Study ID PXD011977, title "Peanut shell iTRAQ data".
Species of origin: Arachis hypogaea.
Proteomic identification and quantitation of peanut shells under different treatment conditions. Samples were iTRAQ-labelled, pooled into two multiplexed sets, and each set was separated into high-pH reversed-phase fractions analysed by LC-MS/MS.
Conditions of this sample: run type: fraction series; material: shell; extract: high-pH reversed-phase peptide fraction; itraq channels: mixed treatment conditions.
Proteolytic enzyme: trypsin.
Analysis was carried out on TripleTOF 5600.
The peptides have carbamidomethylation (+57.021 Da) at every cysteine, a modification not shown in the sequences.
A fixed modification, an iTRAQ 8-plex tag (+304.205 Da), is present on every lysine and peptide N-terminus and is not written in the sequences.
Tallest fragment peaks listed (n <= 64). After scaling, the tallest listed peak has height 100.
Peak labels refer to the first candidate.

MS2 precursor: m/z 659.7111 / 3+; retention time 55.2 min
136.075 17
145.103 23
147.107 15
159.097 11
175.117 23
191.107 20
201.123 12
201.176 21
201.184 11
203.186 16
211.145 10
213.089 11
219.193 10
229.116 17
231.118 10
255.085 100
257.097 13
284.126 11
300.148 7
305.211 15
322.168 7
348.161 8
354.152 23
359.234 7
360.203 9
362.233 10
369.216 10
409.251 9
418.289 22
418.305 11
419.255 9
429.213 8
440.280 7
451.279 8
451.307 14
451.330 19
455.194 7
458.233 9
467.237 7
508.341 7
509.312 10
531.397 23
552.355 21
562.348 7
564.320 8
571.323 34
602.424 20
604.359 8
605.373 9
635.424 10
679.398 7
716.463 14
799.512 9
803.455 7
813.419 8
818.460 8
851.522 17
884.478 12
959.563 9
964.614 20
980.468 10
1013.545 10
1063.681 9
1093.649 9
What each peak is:
- 175.117: y_1 +R
- 359.234: y_3 +AL
- 571.323: y_5 +PD
- 884.478: y_8 +ALE
- 1013.545: y_9 +E
- 418.289: b_1 +I
- 602.424: b_3 +LA
- 716.463: b_4 +N
- 799.512: b_5-H2O
- 305.211: intact tag
Interpretation: ILANTFEALEPDALR
Est. probability: 99%
Modified residues: only the fixed ones; Chemical formula: C82[13C]7H145N22[15N]O27; Calculated monoisotopic mass: 1976.0885 Da; Precursor mass error: +11.6 ppm; Protein: Glycosyltransferase (Ahy_B03g068753, A0A445AAQ7); Residues the ladder does not order: L2-A3, T5-F6, A8-E10, P11-D12, A13-L14